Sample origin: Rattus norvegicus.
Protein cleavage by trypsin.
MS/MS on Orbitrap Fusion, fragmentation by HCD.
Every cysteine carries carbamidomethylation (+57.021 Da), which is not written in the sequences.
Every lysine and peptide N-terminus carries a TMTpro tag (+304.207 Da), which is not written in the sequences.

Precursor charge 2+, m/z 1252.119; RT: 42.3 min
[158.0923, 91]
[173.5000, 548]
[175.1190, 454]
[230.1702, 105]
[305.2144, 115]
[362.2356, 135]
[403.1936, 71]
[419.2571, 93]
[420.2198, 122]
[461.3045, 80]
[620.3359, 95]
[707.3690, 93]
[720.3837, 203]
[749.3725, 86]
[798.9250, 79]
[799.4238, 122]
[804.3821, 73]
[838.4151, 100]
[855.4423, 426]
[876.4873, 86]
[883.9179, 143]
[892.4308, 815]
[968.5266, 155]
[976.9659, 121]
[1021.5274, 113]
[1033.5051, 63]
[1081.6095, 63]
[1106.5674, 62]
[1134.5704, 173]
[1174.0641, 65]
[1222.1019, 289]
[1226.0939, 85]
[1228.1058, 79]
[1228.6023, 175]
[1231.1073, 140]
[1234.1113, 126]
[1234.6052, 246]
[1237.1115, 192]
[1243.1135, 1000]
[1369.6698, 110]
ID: GVSGDREENSFSLNSSISSAR, 99%
Monoisotopic mass: 2502.2271 Da
Bond coverage: 10 of 20
From protein: Microtubule-associated protein 2 (Map2, P15146)
Protein positions: 1560-1580
Precursor neutral mass: 2502.223 Da
Order not fixed by the main ion series: S3-D5, N9-F11, S12-N14, S16-I17, S18-A20
What each peak is: {"158.09": "y1-NH3+", "175.12": "y1+", "305.21": "cleaved tag", "362.24": "b1+", "403.19": "y4-NH3+", "420.22": "y4+", "461.30": "b2+", "620.34": "y6+", "707.37": "y7+", "720.38": "b5+", "804.38": "y8-NH3+", "876.49": "b6+", "883.92": "y16-NH3++", "892.43": "y16++", "976.97": "b16-H2O++", "1021.53": "y10+", "1033.51": "b17-H2O++", "1134.57": "b8+", "1243.11": "prec-H2O++", "1369.67": "y13+"}